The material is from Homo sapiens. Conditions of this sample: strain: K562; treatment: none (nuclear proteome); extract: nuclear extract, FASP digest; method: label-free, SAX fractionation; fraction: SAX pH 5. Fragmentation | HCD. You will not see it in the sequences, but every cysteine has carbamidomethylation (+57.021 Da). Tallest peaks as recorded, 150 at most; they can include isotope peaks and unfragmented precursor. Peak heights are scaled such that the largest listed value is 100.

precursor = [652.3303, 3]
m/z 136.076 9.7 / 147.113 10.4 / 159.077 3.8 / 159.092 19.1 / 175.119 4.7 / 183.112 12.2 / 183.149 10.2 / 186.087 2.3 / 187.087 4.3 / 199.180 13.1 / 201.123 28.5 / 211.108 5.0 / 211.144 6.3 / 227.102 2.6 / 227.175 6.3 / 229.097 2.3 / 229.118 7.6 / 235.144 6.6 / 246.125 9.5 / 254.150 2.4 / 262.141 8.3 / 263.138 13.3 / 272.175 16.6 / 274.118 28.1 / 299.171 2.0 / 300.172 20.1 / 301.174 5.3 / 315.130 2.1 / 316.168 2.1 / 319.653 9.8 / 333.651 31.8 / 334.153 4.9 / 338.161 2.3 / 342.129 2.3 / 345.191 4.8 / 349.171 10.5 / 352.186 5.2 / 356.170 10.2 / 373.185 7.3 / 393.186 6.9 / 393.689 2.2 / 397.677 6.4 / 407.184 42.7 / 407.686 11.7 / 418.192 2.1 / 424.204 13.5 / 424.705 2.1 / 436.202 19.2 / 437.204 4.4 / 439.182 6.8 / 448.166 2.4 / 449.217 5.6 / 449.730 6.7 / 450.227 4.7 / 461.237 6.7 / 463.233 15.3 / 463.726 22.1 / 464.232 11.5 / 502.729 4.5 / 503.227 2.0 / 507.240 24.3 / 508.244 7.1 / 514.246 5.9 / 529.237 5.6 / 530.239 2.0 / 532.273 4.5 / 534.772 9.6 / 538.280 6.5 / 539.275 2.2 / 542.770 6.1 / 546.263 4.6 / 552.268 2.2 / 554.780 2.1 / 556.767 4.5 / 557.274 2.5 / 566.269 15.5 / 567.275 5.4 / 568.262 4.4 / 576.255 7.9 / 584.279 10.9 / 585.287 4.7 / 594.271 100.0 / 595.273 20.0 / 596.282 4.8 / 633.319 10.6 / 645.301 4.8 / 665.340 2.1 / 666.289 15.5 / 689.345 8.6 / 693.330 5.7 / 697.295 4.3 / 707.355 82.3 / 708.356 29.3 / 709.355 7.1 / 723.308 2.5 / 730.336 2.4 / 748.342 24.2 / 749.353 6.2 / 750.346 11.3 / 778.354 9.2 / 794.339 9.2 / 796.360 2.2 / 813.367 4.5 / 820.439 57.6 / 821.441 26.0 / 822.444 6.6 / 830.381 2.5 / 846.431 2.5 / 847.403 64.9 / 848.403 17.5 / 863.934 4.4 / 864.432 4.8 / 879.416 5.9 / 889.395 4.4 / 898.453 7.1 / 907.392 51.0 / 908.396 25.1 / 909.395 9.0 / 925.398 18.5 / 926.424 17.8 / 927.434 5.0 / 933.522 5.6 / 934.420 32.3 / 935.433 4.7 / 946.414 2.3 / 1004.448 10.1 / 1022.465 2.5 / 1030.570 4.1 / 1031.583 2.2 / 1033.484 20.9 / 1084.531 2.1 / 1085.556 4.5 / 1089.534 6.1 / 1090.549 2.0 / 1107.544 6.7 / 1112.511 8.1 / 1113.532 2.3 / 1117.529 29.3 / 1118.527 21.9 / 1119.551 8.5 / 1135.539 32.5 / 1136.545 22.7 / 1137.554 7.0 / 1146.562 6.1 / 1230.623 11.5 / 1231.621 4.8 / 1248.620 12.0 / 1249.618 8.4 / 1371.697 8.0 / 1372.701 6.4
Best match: EVAFHPDEPIIISASSDK - 99%
Modifications: none | Monoisotopic mass: 1953.9684 Da | Cleavages seen: 13 of 17 | Source protein: U5 small nuclear ribonucleoprotein 40 kDa protein (SNRNP40, Q96DI7) | Position in protein: 332-349 | Protein's organism: Homo sapiens | Order not shown by the fragments: E1-V2, A3-H5, P6-D7
Peak annotations:
y6 594.271
y7 707.355
y8 820.439
b8-H2O 907.392
b10 1135.539
y7 iso1 708.356
b10-H2O 1117.529
a2 201.123
y8 iso1 821.441
b8-H2O iso1 908.396
y5 507.240
b10 iso1 1136.545
b10-H2O iso1 1118.527
y6 iso1 595.273
y4 436.202
b8 925.398
b5-H2O 566.269
int. II-CO 199.180
b11 1248.620
b11-H2O 1230.623
b5 584.279
y3 349.171
y1 147.113
int. PI-CO 183.149
int. AFH 356.170
b9-H2O 1004.448
b7-H2O 778.354
b8-H2O iso2 909.395
y7-H2O 689.345
b11 iso1 1249.618
y2 262.141
y13 1371.697
y6-H2O 576.255
b2 229.118
y5 iso1 508.244
y7 iso2 709.355
b10 iso2 1137.554
int. PDEP 439.182
a10 1107.544
y8 iso2 822.444
y13 iso1 1372.701
int. PI 211.144
int. II 227.175
y9 933.522
b5-H2O iso1 567.275
b2-H2O 211.108
b11-H2O iso1 1231.621
y16^2 iso1 864.432
y6 iso2 596.282
b5 iso1 585.287
b9-H2O^2 502.729
y16^2 863.934
y4 iso1 437.204
y10 1030.570
int. SA 159.077
int. EP 227.102
b9 1022.465
int. PDE 342.129
int. PDEPI 552.268
y10 iso1 1031.583
b7 796.360
y4-H2O 418.192
b9-H2O^2 iso1 503.227